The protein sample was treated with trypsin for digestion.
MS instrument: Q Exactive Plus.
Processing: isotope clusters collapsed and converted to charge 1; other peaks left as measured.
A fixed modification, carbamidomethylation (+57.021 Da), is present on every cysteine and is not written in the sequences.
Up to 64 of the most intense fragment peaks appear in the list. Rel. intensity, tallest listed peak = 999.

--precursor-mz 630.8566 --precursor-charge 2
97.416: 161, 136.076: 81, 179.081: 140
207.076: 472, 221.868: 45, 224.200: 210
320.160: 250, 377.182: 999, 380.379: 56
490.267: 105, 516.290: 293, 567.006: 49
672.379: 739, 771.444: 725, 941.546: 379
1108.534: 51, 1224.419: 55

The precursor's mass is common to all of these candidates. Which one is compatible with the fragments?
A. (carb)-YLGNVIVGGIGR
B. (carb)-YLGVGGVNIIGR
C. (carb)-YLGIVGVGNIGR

(carb)-YLGIVGVGNIGR, option C. Tally of matched b and y ions: 4 for A, 4 for B and 8 for C.

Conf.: 0.90
Annotated peaks: 136.076 -> immonium Y; 179.081 -> a1; 207.076 -> b1; 320.160 -> b2; 377.182 -> b3; 490.267 -> b4; 516.290 -> y5; 672.379 -> y7; 771.444 -> y8; 941.546 -> y10